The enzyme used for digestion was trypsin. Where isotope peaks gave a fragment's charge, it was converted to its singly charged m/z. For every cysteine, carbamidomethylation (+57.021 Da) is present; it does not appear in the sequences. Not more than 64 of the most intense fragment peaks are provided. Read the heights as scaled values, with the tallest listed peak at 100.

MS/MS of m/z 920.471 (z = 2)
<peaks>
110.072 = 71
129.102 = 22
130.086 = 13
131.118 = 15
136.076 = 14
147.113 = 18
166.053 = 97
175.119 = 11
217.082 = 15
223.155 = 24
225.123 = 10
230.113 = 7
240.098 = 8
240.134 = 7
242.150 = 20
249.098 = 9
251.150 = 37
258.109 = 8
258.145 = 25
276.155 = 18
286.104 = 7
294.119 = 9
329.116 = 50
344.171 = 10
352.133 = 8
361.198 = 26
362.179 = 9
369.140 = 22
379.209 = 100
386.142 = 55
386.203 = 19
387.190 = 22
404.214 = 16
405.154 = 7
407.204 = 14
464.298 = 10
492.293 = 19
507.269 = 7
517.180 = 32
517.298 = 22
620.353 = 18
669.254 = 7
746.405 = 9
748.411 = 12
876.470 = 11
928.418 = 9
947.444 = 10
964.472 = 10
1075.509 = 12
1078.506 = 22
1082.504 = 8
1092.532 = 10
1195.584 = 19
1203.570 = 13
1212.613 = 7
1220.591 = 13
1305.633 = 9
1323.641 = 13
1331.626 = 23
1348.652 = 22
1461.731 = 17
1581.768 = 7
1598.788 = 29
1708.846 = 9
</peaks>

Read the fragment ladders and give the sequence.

The precursor appears at m/z 920.471 with charge 2+; its neutral mass is 1838.927 Da.

y series, C-terminal residue first, counted from water plus a proton (19.018):
y1 147.113: +128.095 = K
y2 276.155: +129.042 = E
y3 404.214: +128.059 = Q
y4 517.298: +113.084 = L/I
y6 746.405: +229.107 = a gap that could be Q + T
y 964.472: +218.067 = a gap that could be A + M(+15.99), or M + S
y 1092.532: +128.060 = Q
y 1220.591: +128.059 = Q
y 1348.652: +128.061 = Q
y 1461.731: +113.079 = L/I
y 1598.788: +137.057 = H
Last y ion to whole peptide (MH+): 241.15 = a gap that could be L/I + Q

The b ions, taken from the N-terminus, build up from a proton (1.007):
b2 242.150: +241.143 = a gap that could be L/I + Q
b3 379.209: +137.059 = H
b4 492.293: +113.084 = L/I
b5 620.353: +128.060 = Q
b6 748.411: +128.058 = Q
b7 876.470: +128.059 = Q
b 1195.584: +319.114 = a gap that this step does not resolve
b 1323.641: +128.057 = Q

Between the cleavages of b 1195.584 and y 746.405, by the precursor mass: 101.05 = T

Together the steps give [gap 241.143]HLQQQ[gap 218.067]TQLQEK, with each open stretch written as its mass. I and L are not distinguished.

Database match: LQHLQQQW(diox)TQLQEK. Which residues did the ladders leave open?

LQ weighs 241.143, for the gap of 241.143.
W(diox) weighs 218.069, for the gap of 218.067.
The whole peptide comes to 1838.928 Da, against 1838.927 measured.

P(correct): 90%
Assigned peaks: b3 379.209 | Imm-H 110.072 | internal-HL 251.150 | y12 1598.788 | b3-H2O 361.198 | y2-H2O 258.145 | internal-HL-CO 223.155 | y10-NH3 1331.626 | y3-NH3 387.190 | y4 517.298 | y10 1348.652 | y1-H2O 129.102 | b2 242.150 | y3-H2O 386.203 | b9 1195.584 | b4 492.293 | y1 147.113 | y2 276.155 | b5 620.353 | y11 1461.731 | y3 404.214 | y9-NH3 1203.570 | y1-NH3 130.086 | y9 1220.591 | b10 1323.641 | b6 748.411 | y8-NH3 1075.509 | b7 876.470 | y7-NH3 947.444 | a4 464.298 | y7 964.472 | b2-NH3 225.123 | y8 1092.532 | b3-NH3 362.179 | b10-H2O 1305.633 | y6 746.405 | y13-H2O 1708.846 | internal-QE 258.109 | internal-QE-H2O 240.098 | internal-QHLQ 507.269 | internal-TQ 230.113 | y12-NH3 1581.768